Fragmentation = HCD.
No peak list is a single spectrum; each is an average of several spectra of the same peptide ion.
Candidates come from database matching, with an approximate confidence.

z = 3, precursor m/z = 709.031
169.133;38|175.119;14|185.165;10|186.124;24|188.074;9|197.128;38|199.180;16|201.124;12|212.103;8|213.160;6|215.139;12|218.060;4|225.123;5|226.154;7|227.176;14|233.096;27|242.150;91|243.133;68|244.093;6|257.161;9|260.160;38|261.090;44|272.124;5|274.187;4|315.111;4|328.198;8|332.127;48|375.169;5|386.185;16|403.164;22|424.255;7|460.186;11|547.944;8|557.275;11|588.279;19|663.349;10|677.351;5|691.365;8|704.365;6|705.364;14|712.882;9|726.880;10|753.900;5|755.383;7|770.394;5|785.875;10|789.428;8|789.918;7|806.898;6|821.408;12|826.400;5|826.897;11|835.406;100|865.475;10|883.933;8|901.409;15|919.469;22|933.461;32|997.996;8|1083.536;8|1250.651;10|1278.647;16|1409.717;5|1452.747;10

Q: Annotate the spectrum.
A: [(169.13, "int PV-CO"), (185.17, "int LV-CO"), (186.12, "int GK"), (197.13, "int PV"), (212.10, "int PN"), (213.16, "int LV"), (218.06, "int C(+57.02)G"), (226.15, "int KP"), (233.10, "a2+"), (242.15, "y2-H2O+"), (243.13, "y2-NH3+"), (257.16, "int AGK"), (260.16, "y2+"), (261.09, "b2+"), (272.12, "int EAA"), (315.11, "int C(+57.02)GP"), (328.20, "int AAGK"), (332.13, "b3+"), (375.17, "a4+"), (403.16, "b4+"), (424.26, "int PNLV"), (460.19, "b5+"), (588.28, "b6+"), (677.35, "b13++"), (726.88, "b14++"), (755.38, "y7-NH3+"), (806.90, "b15++"), (826.40, "b16-H2O++"), (826.90, "b16-NH3++"), (835.41, "b16++"), (883.93, "b17++"), (901.41, "b9+"), (933.46, "b18++"), (1452.75, "b14+")]

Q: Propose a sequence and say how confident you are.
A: MEAAGKPTDKPNLVC(+57.02)GPVQI
Posterior probability: 99%
Other contenders: n/a

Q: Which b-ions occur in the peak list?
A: b2, b3, b4, b5, b6, b9, b13, b14, b15, b16, b17 and b18.